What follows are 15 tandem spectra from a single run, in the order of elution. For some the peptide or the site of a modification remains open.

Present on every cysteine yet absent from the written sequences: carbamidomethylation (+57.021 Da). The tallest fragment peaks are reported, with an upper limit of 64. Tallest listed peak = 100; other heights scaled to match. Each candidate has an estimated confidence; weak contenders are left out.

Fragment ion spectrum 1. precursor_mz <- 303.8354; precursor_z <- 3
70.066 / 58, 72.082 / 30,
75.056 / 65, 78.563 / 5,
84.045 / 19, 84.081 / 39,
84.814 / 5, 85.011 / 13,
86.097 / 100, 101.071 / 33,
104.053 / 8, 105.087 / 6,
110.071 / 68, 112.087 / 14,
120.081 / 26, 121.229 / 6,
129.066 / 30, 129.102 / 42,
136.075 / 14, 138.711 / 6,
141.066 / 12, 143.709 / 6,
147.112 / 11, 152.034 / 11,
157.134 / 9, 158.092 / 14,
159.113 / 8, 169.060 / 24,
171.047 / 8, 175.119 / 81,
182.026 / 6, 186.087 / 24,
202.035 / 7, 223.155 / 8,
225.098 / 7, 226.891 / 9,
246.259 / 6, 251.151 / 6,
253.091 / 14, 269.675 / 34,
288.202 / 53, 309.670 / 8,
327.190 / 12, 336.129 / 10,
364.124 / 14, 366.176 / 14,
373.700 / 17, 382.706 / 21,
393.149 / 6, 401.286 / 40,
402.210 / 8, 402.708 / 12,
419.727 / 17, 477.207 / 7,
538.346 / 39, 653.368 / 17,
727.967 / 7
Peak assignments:
| m/z | ion |
|---|---|
| 84.045 | immonium Q-NH3 |
| 86.097 | immonium L/I |
| 101.071 | a2+ |
| 110.071 | immonium H |
| 112.087 | immonium R-NH3 |
| 129.066 | b2+ |
| 158.092 | y1-NH3+ |
| 175.119 | y1+ |
| 186.087 | internal GQ |
| 223.155 | internal HL-CO |
| 225.098 | internal DH-CO |
| 251.151 | internal HL |
| 253.091 | internal DH |
| 269.675 | y4++ |
| 288.202 | y2+ |
| 327.190 | y5++ |
| 366.176 | internal DHL |
| 382.706 | y6-NH3++ |
| 401.286 | y3+ |
| 419.727 | y7++ |
| 538.346 | y4+ |
| 653.368 | y5+ |
Candidate: AGQDHLLR 99%
Elemental formula: C38H64N14O12
Precursor mass error: +1.7 ppm
Backbone bonds with an ion: 7 of 7

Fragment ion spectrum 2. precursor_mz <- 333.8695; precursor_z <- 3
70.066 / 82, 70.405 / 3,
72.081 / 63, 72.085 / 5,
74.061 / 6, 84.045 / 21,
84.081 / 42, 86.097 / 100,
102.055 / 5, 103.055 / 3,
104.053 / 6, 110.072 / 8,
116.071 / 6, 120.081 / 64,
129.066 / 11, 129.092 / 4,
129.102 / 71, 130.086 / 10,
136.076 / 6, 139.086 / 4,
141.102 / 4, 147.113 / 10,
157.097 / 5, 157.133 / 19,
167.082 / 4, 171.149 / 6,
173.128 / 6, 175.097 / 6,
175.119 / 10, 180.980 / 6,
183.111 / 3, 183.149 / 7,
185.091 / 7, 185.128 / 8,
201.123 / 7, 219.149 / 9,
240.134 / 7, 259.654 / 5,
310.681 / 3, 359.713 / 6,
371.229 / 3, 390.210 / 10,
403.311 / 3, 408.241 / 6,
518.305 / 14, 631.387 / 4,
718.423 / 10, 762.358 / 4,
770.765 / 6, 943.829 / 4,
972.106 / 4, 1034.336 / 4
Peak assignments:
| m/z | ion |
|---|---|
| 70.066 | immonium P |
| 84.045 | immonium Q-NH3 |
| 84.081 | immonium K-NH3 |
| 86.097 | immonium L/I |
| 157.133 | a2+ |
| 175.119 | y1+ |
| 185.128 | b2+ |
| 259.654 | y4++ |
| 359.713 | y6++ |
| 390.210 | y3+ |
| 408.241 | y7++ |
| 518.305 | y4+ |
| 631.387 | y5+ |
| 718.423 | y6+ |
Candidate: IAPSLKSQR 99%
Elemental formula: C43H78N14O13
Precursor mass error: -0.6 ppm
Backbone bonds with an ion: 6 of 8

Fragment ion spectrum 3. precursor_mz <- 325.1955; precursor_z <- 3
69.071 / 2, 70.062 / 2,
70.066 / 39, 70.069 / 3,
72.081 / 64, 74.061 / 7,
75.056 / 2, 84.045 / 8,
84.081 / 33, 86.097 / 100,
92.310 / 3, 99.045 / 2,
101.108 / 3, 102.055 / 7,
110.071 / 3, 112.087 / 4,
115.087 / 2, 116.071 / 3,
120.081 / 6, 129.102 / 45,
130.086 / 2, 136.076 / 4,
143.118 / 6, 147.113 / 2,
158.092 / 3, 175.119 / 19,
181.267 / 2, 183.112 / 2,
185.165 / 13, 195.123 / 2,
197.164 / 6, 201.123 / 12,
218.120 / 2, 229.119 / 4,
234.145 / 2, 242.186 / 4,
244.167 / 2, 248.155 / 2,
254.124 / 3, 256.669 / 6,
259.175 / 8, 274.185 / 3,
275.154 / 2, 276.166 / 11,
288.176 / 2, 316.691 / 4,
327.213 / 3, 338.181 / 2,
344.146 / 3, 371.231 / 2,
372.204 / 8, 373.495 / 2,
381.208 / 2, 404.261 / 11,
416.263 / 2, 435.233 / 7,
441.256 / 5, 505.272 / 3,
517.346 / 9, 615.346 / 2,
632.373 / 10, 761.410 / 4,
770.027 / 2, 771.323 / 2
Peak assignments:
| m/z | ion |
|---|---|
| 72.081 | immonium V |
| 74.061 | immonium T |
| 84.045 | immonium E-H2O |
| 84.081 | immonium K-NH3 |
| 86.097 | immonium L/I |
| 101.108 | immonium K |
| 102.055 | immonium E |
| 112.087 | immonium R-NH3 |
| 158.092 | y1-NH3+ |
| 175.119 | y1+ |
| 185.165 | a2+ |
| 201.123 | internal VE-CO |
| 229.119 | internal VE |
| 242.186 | internal LK |
| 259.175 | y4++ |
| 276.166 | y2+ |
| 316.691 | y5++ |
| 344.146 | internal VED |
| 372.204 | y6-H2O++ |
| 381.208 | y6++ |
| 404.261 | y3+ |
| 517.346 | y4+ |
| 615.346 | y5-NH3+ |
| 632.373 | y5+ |
| 761.410 | y6+ |
Candidate: LVEDLKTR 98%
Elemental formula: C42H76N12O14
Precursor mass error: +4.4 ppm
Backbone bonds with an ion: 6 of 7

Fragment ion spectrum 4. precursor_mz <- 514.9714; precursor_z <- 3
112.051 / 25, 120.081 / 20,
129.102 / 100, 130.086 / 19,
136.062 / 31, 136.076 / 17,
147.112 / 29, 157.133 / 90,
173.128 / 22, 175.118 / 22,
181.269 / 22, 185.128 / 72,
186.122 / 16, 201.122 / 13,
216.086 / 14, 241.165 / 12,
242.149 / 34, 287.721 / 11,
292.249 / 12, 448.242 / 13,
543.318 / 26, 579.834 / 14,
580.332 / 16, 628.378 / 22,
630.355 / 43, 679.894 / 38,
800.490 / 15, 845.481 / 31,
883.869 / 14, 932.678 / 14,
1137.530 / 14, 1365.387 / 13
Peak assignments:
| m/z | ion |
|---|---|
| 129.102 | y1-H2O+ |
| 130.086 | y1-NH3+ |
| 147.112 | y1+ |
| 157.133 | a2+ |
| 185.128 | b2+ |
| 579.834 | y12++ |
| 580.332 | y12++ isotope |
| 630.355 | y13++ |
| 679.894 | y14++ |
| 845.481 | y8+ |
Candidate: ALVTGAGKGIGRDTVK 90%
Elemental formula: C66H119N21O21
Precursor mass error: +2.2 ppm
Backbone bonds with an ion: 5 of 15

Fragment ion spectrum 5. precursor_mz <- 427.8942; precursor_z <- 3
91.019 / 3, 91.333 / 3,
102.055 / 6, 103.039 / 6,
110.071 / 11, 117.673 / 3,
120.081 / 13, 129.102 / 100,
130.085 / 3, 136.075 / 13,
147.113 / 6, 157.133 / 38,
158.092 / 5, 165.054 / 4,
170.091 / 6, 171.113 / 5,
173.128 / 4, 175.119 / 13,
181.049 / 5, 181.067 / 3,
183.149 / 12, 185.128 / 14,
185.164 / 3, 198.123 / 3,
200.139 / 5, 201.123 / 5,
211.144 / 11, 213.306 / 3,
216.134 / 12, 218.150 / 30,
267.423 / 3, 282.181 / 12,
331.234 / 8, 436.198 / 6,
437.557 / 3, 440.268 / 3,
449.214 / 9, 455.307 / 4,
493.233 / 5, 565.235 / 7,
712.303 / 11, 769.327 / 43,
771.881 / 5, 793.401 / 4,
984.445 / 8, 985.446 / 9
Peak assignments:
| m/z | ion |
|---|---|
| 102.055 | immonium E |
| 120.081 | immonium F |
| 157.133 | a2+ |
| 158.092 | y1-NH3+ |
| 175.119 | y1+ |
| 185.128 | b2+ |
| 436.198 | y3+ |
| 449.214 | y7++ |
| 565.235 | y4+ |
| 712.303 | y5+ |
| 769.327 | y6+ |
| 984.445 | y8+ |
| 985.446 | y8+ isotope |
Candidate: LALSKGFETCR 99%
Elemental formula: C55H92N16O17S
Precursor mass error: +4.7 ppm
Backbone bonds with an ion: 8 of 10

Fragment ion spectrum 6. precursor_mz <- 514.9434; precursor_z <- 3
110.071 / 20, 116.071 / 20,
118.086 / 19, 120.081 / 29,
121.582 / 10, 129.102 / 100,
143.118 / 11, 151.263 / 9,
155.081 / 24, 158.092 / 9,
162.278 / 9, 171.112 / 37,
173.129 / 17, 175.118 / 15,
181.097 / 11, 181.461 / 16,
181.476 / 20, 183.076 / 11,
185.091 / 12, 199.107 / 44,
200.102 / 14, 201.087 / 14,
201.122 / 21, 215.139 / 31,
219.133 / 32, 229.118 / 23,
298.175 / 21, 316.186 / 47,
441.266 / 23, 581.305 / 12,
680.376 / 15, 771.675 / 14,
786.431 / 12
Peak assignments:
| m/z | ion |
|---|---|
| 118.086 | y1+ |
| 183.076 | b2-H2O+ |
| 201.087 | b2+ |
| 201.122 | y2-H2O+ |
| 219.133 | y2+ |
| 298.175 | y3-H2O+ |
| 316.186 | y3+ |
| 581.305 | b6-H2O+ |
| 680.376 | b7-H2O+ |
Candidate: EAAQKAVNSATGVPTV 90%
Elemental formula: C65H111N19O24
Precursor mass error: +2.2 ppm
Backbone bonds with an ion: 4 of 15

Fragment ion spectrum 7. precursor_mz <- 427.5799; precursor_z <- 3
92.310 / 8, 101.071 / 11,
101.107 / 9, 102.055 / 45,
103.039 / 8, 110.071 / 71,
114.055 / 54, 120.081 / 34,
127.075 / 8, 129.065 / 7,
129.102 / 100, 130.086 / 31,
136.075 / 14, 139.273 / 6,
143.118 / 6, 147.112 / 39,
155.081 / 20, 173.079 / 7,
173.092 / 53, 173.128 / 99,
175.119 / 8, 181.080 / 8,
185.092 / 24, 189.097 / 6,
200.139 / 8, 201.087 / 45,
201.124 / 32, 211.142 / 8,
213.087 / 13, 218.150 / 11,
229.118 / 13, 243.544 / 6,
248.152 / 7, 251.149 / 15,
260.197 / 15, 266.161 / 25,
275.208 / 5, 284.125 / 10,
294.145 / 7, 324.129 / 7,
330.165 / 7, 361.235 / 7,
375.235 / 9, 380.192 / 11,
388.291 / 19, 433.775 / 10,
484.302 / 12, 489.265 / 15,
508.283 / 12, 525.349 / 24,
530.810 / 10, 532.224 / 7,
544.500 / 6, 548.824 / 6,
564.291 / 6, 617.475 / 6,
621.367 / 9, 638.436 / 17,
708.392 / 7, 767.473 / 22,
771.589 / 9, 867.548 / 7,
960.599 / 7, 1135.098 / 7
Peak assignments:
| m/z | ion |
|---|---|
| 101.107 | immonium K |
| 102.055 | immonium E |
| 110.071 | immonium H |
| 114.055 | b1+ |
| 129.102 | y1-H2O+ |
| 130.086 | y1-NH3+ |
| 147.112 | y1+ |
| 185.092 | b2+ |
| 260.197 | y2+ |
| 330.165 | internal ETV |
| 375.235 | y6-H2O++ |
| 380.192 | internal ELH |
| 388.291 | y3+ |
| 433.775 | y7++ |
| 484.302 | y8++ |
| 508.283 | internal ELHK |
| 525.349 | y4+ |
| 548.824 | y9++ |
| 638.436 | y5+ |
| 767.473 | y6+ |
Candidate: (+42.01)-AAETVELHKLK 99%
Elemental formula: C57H97N15O18
Precursor mass error: +3.3 ppm
Backbone bonds with an ion: 10 of 10

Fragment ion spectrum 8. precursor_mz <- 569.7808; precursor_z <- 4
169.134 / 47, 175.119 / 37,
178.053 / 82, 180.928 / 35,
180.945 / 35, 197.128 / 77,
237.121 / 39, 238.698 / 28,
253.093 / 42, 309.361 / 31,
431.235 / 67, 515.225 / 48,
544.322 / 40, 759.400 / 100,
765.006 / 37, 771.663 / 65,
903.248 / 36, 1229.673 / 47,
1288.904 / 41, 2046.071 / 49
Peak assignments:
| m/z | ion |
|---|---|
| 175.119 | y1+ |
| 431.235 | y3+ |
| 515.225 | b4+ |
| 544.322 | y4+ |
| 759.400 | y6+ |
Candidate: VYHDPSTQEPVTYSQLQQR 90%
Elemental formula: C99H150N28O34
Precursor mass error: +3.1 ppm
Backbone bonds with an ion: 5 of 18

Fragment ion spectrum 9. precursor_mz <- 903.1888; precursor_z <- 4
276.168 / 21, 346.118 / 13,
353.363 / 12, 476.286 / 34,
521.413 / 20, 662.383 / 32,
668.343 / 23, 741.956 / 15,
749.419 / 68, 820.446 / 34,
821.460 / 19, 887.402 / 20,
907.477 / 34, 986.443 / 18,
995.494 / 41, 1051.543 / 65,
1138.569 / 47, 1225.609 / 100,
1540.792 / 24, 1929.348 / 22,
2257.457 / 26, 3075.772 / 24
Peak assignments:
| m/z | ion |
|---|---|
| 276.168 | y2+ |
| 346.118 | internal CGQ |
| 476.286 | y4+ |
| 662.383 | y6+ |
| 749.419 | y7+ |
| 820.446 | y8+ |
| 907.477 | y9+ |
| 986.443 | b21++ |
| 1051.543 | y11+ |
| 1138.569 | y12+ |
| 1225.609 | y13+ |
Candidate: TVLCGTCGQPADKAAGGAGAQVGGSISSGSSASSVTVTR 90%
Elemental formula: C144H245N47O57S2
Precursor mass error: +2.8 ppm
Backbone bonds with an ion: 10 of 38

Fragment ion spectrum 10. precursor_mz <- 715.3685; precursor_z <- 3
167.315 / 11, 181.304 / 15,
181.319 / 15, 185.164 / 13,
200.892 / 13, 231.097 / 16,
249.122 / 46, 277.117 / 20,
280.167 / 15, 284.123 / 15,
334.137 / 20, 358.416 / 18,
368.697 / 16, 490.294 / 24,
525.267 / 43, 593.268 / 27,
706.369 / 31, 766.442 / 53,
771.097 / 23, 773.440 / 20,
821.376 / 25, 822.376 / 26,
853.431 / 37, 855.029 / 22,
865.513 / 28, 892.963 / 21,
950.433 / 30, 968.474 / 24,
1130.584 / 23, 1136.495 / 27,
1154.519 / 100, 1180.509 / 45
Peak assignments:
| m/z | ion |
|---|---|
| 525.267 | y4+ |
| 593.268 | b5+ |
| 766.442 | y6+ |
| 821.376 | b7+ |
| 822.376 | b7+ isotope |
| 865.513 | y7+ |
| 1180.509 | b10+ |
Candidate: SGRYEVEETEVVIKSYQK 90%
Elemental formula: C94H150N24O33
Precursor mass error: +1.8 ppm
Backbone bonds with an ion: 6 of 17

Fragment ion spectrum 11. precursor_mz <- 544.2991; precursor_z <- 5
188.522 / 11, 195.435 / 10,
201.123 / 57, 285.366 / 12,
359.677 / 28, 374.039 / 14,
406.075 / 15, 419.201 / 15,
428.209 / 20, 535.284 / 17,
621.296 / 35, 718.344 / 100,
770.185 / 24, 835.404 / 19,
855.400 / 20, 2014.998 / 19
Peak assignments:
| m/z | ion |
|---|---|
| 201.123 | b2+ |
| 359.677 | y8++ |
| 419.201 | y9-H2O++ |
| 428.209 | y9++ |
| 621.296 | y7+ |
| 718.344 | y8+ |
| 855.400 | y9+ |
Candidate: TVDLSSHLAKVTAEVVLVHPGGGSTSR 60%; else anything else 40%

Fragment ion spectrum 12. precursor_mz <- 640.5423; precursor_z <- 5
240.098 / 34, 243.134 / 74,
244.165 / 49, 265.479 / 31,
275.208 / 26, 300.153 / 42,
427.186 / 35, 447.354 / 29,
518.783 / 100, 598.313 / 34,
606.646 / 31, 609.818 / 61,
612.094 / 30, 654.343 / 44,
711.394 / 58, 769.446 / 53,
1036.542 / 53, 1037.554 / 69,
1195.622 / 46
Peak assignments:
| m/z | ion |
|---|---|
| 243.134 | b2+ |
| 244.165 | y2+ |
| 300.153 | b3+ |
| 518.783 | y9++ |
| 598.313 | b11++ |
| 609.818 | y11-H2O++ |
| 711.394 | y6+ |
| 769.446 | b7+ |
| 1195.622 | b11+ |
Candidate: LEGEIKVPDVDISSPGINVEAPDIHMKAPK 60%; else anything else 40%

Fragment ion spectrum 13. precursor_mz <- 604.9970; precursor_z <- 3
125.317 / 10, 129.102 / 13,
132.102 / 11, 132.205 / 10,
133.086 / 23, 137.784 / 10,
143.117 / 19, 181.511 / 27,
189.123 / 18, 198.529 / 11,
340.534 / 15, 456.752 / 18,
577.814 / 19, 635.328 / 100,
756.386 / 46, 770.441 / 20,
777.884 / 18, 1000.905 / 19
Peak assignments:
| m/z | ion |
|---|---|
| 132.102 | y1+ |
| 189.123 | y2+ |
| 456.752 | b7++ |
| 577.814 | b9++ |
| 635.328 | b10++ |
| 756.386 | b12++ |
Candidate: RRVLEEELEDLELGL 90%
Elemental formula: C78H133N21O28
Precursor mass error: +3.5 ppm
Backbone bonds with an ion: 6 of 14

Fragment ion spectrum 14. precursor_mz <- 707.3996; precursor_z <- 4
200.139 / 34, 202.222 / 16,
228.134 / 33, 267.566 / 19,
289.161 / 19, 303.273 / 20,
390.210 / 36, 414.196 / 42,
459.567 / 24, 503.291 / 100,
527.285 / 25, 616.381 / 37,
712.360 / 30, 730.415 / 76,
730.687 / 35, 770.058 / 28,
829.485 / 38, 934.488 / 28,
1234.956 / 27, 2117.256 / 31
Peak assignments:
| m/z | ion |
|---|---|
| 200.139 | internal LN-CO |
| 228.134 | internal LN |
| 289.161 | y2+ |
| 390.210 | y3+ |
| 414.196 | b4+ |
| 503.291 | y4+ |
| 527.285 | b5+ |
| 616.381 | y5+ |
| 730.415 | y6+ |
| 829.485 | y7+ |
| 934.488 | b18-NH3++ |
Candidate: DALNIETAVKTKGVDEVTIVNILTNR 90%
Elemental formula: C122H212N34O42
Precursor mass error: +6.9 ppm
Backbone bonds with an ion: 8 of 25

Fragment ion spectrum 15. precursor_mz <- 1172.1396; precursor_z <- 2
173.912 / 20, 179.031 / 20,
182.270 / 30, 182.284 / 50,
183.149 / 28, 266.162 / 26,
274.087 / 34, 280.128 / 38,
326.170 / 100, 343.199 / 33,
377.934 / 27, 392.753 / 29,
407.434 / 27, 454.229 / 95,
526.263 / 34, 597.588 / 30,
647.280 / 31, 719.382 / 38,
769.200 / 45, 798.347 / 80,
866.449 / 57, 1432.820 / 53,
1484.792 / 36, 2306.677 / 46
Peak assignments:
| m/z | ion |
|---|---|
| 274.087 | b2+ |
| 326.170 | internal PLD |
| 454.229 | y4+ |
| 719.382 | y6+ |
| 798.347 | b7+ |
| 866.449 | y7+ |
| 1432.820 | y13+ |
Candidate: (+42.01)-ACPLDQAIGLLVAIFHKYSGK 90%
Elemental formula: C108H171N27O29S
Precursor mass error: +8.1 ppm
Backbone bonds with an ion: 6 of 20

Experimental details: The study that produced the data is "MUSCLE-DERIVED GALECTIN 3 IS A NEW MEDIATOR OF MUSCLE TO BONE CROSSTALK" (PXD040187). The sample was prepared from Mus musculus. Cell proteins acetone-precipitated, dissolved in urea, trypsin-digested, reduced with DTT, alkylated with IAA, C18 cleanup; C18 Hypersil Gold 90 min gradient; Q Exactive DDA top7, CID with ion-trap fragment spectra; spectral counting. The peptides come from proteins digested with trypsin. The experiment used Q Exactive as its mass spectrometer.